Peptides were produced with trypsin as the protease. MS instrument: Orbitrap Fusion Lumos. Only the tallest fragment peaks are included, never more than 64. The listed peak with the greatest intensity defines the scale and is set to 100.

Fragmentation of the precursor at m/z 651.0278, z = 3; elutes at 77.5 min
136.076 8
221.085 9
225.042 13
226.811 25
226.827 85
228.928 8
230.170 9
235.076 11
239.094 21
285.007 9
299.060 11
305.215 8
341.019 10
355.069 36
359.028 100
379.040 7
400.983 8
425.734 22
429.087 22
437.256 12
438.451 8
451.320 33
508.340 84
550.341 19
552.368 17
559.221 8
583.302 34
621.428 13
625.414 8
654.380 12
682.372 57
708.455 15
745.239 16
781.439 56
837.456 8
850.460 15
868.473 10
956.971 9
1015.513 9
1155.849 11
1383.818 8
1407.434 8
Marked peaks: 136.08 Y immonium, 305.22 cleaved tag, 451.32 y1, 508.34 y2, 583.30 b2, 621.43 y3, 654.38 a3, 682.37 b3, 708.46 y4, 781.44 b4, 850.46 b5-H2O, 868.47 b5, 1015.51 b6
Ranked matches: {"(+304.21)-DYVVSM(+15.99)LDSLGK(+304.21)": "high, 99%"}
Modified residues: a TMTpro tag on the N-terminus, oxidation on M6 and a TMTpro tag on K12; Molecular formula: C74[13C]14H145N15[15N]4O27S; Intensity explained: 40%; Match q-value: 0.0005; Observed mass: 1950.062 Da; Order not fixed by the main ion series: D1-Y2, L7-D8